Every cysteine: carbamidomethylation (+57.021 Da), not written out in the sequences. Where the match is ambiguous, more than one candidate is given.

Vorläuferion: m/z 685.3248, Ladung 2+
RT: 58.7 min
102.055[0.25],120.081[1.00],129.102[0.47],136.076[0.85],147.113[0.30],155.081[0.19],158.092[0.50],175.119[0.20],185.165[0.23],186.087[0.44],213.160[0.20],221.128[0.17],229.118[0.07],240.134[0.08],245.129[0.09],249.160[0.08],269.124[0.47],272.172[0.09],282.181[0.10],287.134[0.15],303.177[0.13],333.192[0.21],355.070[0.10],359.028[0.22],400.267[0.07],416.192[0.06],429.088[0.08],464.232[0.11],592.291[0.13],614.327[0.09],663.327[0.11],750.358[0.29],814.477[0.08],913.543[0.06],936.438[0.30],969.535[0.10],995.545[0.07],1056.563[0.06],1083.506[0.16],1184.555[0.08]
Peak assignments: immonium F 120.081, y1-H2O 129.102, y1 147.113, a2 158.092, b2 186.087, b3-H2O 269.124, b3 287.134, y2 333.192, b4-H2O 416.192, y3 464.232, y5 592.291, y6 663.327, y7 750.358, y8 936.438, y9 1083.506, y10 1184.555
Candidate sequences:
#1 NATFWSAGAMWK (prob. 0.99)
Molecular formula: C64H88N16O16S
Theoretical neutral mass: 1368.6285 Da
Precursor error: +4.8 ppm
Intensity explained: 56%
Neutral mass: 1368.635 Da
Stretches of unproven order: N1-A2, G8-A9

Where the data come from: The digesting enzyme was trypsin. Measurements were performed with Q Exactive HF as the instrument.